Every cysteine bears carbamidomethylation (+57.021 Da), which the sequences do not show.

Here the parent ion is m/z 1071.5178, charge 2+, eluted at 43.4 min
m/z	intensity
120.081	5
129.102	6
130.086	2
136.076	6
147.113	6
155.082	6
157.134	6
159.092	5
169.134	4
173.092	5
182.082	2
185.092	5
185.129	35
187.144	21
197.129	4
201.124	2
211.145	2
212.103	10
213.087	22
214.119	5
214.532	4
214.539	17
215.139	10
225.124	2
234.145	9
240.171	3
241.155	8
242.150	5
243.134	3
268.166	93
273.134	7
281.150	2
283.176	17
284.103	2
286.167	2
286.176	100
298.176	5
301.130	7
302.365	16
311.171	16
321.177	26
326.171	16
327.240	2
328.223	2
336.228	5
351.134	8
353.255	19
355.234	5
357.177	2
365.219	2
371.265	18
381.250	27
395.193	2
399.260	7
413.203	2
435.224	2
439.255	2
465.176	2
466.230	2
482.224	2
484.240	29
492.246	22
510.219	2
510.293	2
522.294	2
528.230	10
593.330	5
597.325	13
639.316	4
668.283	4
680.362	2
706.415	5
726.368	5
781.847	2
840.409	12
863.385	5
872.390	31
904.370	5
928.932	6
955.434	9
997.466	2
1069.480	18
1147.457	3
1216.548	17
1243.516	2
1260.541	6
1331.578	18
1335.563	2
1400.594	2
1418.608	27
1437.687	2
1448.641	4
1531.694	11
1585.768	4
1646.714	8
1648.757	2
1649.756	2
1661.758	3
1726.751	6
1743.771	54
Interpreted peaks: 147.113 y1, 234.145 y2, 321.177 y3, 484.240 y4, 597.325 y5, 726.368 y6, 840.409 y7, 955.434 y8, 1069.480 y9, 1216.548 y10, 1331.578 y11, 1418.608 y12, 1531.694 y13, 1646.714 y14, 1743.771 y15, 872.390 y15^2, 928.932 y16^2, 185.129 b2, 286.176 b3, 399.260 b4, 129.102 y1-H2O, 130.086 y1-NH3, 466.230 y4-H2O, 1400.594 y12-H2O, 1726.751 y15-NH3, 863.385 y15-H2O^2, 268.166 b3-H2O, 381.250 b4-H2O, 593.330 b6-H2O, 706.415 b7-H2O, 157.134 a2, 371.265 a4, 155.082 internal-AT-H2O, 173.092 internal-AT, 185.092 internal-PD-CO, 187.144 internal-TL-CO, 197.129 internal-TL-H2O, 201.124 internal-LS, 211.145 internal-LP, 213.087 internal-PD, 215.139 internal-TL, 225.124 internal-EI-H2O, 243.134 internal-EI, 326.171 internal-LPD, 357.177 internal-NEI, 413.203 internal-PDLS, 439.255 internal-LPDL, 528.230 internal-PDLSD, 120.081 imm(F), 136.076 imm(Y)
Putative peptide: LATLPDLSDFNDNEIYSSK (almost certain, 99%)
PTMs: none
Chemical formula: C94H144N22O35
Monoisotopic mass: 2141.0164 Da
Intensity explained: 74%
Protein: Uncharacterized protein (Q9RDY7)
Order not fixed by the main ion series: L1-A2

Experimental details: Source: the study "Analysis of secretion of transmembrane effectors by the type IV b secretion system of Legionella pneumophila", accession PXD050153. Species sampled: Legionella pneumophila. Protease: trypsin. Mass spectrometer Q Exactive, fragmentation HCD.